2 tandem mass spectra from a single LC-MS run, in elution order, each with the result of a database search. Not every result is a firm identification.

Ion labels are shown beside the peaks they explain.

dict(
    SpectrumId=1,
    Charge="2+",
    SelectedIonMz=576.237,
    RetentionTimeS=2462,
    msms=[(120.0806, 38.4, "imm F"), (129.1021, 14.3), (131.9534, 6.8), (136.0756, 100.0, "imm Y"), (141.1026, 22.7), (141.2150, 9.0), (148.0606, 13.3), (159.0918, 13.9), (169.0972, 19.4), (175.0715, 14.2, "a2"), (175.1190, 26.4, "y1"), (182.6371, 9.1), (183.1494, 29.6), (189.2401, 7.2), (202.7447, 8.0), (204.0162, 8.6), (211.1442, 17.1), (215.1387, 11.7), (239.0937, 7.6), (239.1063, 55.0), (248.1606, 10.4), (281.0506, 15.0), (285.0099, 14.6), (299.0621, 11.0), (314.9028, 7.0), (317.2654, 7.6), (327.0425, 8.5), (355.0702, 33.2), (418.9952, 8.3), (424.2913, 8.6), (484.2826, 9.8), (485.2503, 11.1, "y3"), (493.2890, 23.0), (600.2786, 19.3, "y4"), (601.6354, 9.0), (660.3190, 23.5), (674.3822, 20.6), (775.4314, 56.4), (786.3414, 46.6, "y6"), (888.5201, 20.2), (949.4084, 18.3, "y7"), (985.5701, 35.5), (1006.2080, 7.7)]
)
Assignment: DSYGEDYFR [0.85]
Modifications: none; Intensity explained: 32%

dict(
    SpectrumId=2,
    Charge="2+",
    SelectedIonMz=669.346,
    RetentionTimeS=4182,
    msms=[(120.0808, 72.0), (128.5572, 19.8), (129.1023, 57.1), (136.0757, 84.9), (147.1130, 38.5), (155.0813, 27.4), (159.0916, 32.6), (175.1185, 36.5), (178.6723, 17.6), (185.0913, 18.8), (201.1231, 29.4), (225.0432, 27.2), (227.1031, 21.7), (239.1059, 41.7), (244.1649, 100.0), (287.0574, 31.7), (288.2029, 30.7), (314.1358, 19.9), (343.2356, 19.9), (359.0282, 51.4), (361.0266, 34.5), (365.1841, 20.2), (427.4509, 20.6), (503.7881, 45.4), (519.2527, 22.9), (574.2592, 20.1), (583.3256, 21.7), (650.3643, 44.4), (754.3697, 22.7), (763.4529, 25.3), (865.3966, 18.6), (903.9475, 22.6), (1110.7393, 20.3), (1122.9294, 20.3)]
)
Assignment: unknown

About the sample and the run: Species sampled: Homo sapiens. Cell lysates (1 mg protein) enriched on multiplexed kinase inhibitor beads, eluted, reduced/alkylated, trypsin digested, C18 desalted; 120-min nanoLC gradient on 25 cm EASY-Spray C18, Orbitrap Exploris 480 DDA HCD. Sample conditions: strain: SMS-CTR; material: rhabdomyosarcoma cell line; genotype: HRAS Q61K mutant; extract: multiplexed kinase inhibitor bead enrichment. The enzyme used for digestion was trypsin. The peptide ions were fragmented by HCD.